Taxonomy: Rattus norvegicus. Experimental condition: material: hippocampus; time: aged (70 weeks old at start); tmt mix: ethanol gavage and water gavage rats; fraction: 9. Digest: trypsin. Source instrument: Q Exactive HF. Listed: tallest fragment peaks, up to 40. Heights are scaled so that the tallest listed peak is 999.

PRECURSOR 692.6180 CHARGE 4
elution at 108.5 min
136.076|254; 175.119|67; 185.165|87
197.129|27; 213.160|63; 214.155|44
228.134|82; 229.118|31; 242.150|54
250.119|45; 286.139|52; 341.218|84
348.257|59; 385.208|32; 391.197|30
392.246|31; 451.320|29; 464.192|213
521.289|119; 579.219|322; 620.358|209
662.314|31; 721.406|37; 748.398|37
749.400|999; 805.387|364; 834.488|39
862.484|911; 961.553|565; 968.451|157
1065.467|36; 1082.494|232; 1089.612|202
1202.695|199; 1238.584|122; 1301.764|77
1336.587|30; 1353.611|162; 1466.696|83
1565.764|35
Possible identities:
- [TMTpro]-SEVELVQLVIDGVNYLIDC[Carbamidomethyl]ER (prob. 99%)
Elemental formula: C115[13C]7H200N28[15N]2O40S; Monoisotopic mass: 2766.4434 Da; Precursor error: -0.2 ppm; Intensity explained: 96%; Bonds covered: 17 of 20; Protein match: Creatine kinase U-type, mitochondrial (Ckmt1, P25809); Location: 379-399; Taxon: Rattus norvegicus; Measured neutral mass: 2766.443 Da
Identified fragments: 136.076 -> immonium Y; 175.119 -> y1; 185.165 -> int LV-CO; 213.160 -> int LV; 214.155 -> int QL-CO; 228.134 -> int VQ; 229.118 -> int EV; 242.150 -> int QL; 286.139 -> int IDG; 341.218 -> int LVQ; 385.208 -> int VIDG; 391.197 -> int NYL; 392.246 -> b1; 464.192 -> y3; 521.289 -> b2; 579.219 -> y4; 620.358 -> b3; 721.406 -> a4; 749.400 -> b4; 805.387 -> y6; 834.488 -> a5; 862.484 -> b5; 961.553 -> b6; 968.451 -> y7; 1065.467 -> y8-NH3; 1082.494 -> y8; 1089.612 -> b7; 1202.695 -> b8; 1238.584 -> y10; 1301.764 -> b9; 1336.587 -> y11-NH3; 1353.611 -> y11; 1466.696 -> y12; 1565.764 -> y13